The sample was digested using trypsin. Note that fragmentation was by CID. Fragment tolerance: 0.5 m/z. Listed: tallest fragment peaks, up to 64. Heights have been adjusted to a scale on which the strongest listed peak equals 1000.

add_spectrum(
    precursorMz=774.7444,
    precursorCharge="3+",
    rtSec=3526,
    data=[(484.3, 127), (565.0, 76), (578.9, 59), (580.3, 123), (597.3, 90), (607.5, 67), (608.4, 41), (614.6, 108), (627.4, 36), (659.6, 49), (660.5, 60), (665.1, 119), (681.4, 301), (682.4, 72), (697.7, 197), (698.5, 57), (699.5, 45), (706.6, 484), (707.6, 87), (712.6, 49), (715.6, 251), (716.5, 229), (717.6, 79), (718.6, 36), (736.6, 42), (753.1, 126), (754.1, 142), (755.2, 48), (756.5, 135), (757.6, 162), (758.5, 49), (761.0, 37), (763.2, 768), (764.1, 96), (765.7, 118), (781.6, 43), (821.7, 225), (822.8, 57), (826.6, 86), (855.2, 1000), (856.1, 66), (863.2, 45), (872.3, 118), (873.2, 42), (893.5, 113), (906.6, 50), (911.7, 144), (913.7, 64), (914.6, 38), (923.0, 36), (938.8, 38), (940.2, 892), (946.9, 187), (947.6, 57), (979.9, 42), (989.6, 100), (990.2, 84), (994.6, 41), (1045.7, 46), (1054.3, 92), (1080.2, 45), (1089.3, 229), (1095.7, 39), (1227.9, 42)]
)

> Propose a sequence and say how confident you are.
LGLM[+15.9949]PERPAFVTTIVTTNM[+15.9949]AK
Probability correct: 99%

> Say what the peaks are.
565.0 = b10^2+ | 580.3 = y5 | 614.6 = b11^2+ | 665.1 = b12^2+ | 681.4 = y6 | 682.4 = y6 isotope | 706.6 = b13-H2O^2+ or y13^2+ | 715.6 = b13^2+ | 763.2 = b14-H2O^2+ | 821.7 = b15^2+ | 872.3 = b16^2+ | 893.5 = y8 | 946.9 = y17^2+ | 994.6 = y9 | 1095.7 = y10 | 1227.9 = b11